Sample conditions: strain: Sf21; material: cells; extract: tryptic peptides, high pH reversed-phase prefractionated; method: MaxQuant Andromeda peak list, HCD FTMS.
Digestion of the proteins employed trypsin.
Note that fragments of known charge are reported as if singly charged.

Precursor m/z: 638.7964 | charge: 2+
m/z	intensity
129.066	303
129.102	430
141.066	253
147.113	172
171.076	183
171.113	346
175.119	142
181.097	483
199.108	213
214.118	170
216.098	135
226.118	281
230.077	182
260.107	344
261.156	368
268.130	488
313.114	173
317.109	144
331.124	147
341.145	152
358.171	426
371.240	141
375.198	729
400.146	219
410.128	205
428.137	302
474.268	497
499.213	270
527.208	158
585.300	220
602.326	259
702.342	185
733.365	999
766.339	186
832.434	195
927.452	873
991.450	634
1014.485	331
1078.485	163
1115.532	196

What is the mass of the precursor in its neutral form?
1275.578 Da [(m/z − 1.00728) × 2].

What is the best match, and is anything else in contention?
AGSDNVMQVNNK
How sure: 90%

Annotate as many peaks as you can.
129.066 -> b2; 129.102 -> y1-H2O; 147.113 -> y1; 214.118 -> int NV; 216.098 -> b3; 230.077 -> int DN; 260.107 -> int MQ; 261.156 -> y2; 313.114 -> b4-H2O; 317.109 -> int SDN; 331.124 -> b4; 358.171 -> y3-NH3; 375.198 -> y3; 428.137 -> b5-NH3; 474.268 -> y4; 527.208 -> b6-NH3; 585.300 -> y5-NH3; 602.326 -> y5; 733.365 -> y6; 832.434 -> y7

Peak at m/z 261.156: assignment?
m/z 261.156 is assigned as y2, that is, the last 2 residues (NK), charge 1+.

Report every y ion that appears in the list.
y1, y2, y3, y4, y5, y6 and y7.